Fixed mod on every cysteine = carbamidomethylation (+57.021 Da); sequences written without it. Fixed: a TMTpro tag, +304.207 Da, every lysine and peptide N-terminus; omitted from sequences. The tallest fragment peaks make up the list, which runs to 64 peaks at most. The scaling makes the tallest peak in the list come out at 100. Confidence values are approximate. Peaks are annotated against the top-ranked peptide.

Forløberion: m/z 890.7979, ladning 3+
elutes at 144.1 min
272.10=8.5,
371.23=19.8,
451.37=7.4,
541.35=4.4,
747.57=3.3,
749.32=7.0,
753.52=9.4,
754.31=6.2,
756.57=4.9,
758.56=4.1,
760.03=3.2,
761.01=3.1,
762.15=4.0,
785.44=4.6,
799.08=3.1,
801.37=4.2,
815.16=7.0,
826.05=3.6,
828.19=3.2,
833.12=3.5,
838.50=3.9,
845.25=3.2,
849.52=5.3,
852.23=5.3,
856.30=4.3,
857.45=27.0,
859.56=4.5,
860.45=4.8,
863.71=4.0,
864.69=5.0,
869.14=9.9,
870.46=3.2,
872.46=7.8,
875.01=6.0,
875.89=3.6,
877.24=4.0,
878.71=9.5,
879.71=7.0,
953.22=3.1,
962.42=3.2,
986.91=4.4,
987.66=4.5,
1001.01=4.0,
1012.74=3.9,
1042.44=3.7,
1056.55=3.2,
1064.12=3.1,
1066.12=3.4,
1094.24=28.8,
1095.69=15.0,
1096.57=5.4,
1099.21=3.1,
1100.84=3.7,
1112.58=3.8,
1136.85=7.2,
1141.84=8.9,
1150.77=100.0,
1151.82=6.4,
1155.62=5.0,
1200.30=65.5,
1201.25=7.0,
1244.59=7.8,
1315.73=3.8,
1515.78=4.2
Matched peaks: 272.10 -> y2, 371.23 -> y3, 758.56 -> b12^2+, 801.37 -> b4, 815.16 -> b13^2+, 987.66 -> b6, 1001.01 -> y19^2+, 1042.44 -> y9, 1094.24 -> b18^2+, 1141.84 -> b19-H2O^2+, 1150.77 -> b19^2+, 1155.62 -> y10, 1200.30 -> b20^2+, 1244.59 -> b9, 1315.73 -> b10, 1515.78 -> b12
What it could be:
1. TYTMGEASVASLLEDEQGIVPR - 0.90
Modifications: only the fixed ones; Molecular formula: C109[13C]7H189N27[15N]2O40S; Explained intensity: 51%; Cleavages seen: 10 of 21; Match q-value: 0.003; Protein: Kinesin-like protein KIF7 (KIF7, Q2M1P5); Position in protein: 101-122; Organism: Homo sapiens; Precursor neutral mass: 2669.372 Da

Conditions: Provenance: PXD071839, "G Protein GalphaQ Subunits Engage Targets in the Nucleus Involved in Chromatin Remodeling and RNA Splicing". Sample source (organism): Homo sapiens. Conditions of this sample: strain: HEK293A; material: cells; extract: streptavidin pulldown of biotinylated proteins; multiplexed conditions: Galphaq(Q209L)-TurboID, Galphaq(wild type)-TurboID, TurboID-CaaX control. The enzyme used for digestion was trypsin. Instrument: Orbitrap Fusion, CID. Low-resolution MS/MS; allow 0.5 m/z on fragment masses.